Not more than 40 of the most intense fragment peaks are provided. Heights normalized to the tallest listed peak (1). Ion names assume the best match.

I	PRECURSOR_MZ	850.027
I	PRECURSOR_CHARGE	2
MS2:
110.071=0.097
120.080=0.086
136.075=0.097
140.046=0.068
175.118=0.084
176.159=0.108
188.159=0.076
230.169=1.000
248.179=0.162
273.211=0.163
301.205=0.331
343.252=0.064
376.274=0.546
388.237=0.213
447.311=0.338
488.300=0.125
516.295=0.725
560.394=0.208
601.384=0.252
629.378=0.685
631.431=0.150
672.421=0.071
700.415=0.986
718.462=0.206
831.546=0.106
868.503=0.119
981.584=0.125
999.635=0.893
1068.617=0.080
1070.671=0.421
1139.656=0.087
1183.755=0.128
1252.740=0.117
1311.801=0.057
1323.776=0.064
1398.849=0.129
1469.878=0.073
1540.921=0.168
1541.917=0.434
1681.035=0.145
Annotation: whole tag (230.169); a1 (273.211); b1 (301.205); y1 (376.274); b2 (388.237); y2 (447.311); a3 (488.300); b3 (516.295); y3 (560.394); a4 (601.384); b4 (629.378); y4 (631.431); a5 (672.421); b5 (700.415); y5 (718.462); y6 (831.546); b7 (868.503); b8 (981.584); y8 (999.635); b9 (1068.617); y9 (1070.671); b10 (1139.656); y10 (1183.755); b11 (1252.740); y11 (1311.801); b12 (1323.776); y12 (1398.849)
What it could be:
1) [TMT6plex]-ASQIAPALSALAK[TMT6plex]	0.99
Mods: a TMT 6/10/11-plex tag on the N-terminus and a TMT 6/10/11-plex tag on K13
Molecular formula: C71[13C]8H137N17[15N]2O21
Matched intensity: 83%
Cleavages seen: 11 of 12
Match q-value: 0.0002
Neutral mass: 1698.039 Da

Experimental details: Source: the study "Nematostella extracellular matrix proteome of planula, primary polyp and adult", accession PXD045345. The origin of the sample is Nematostella vectensis. Conditions of this sample: material: decellularized mesoglea (extracellular matrix). Protease: trypsin. MS used: Q Exactive.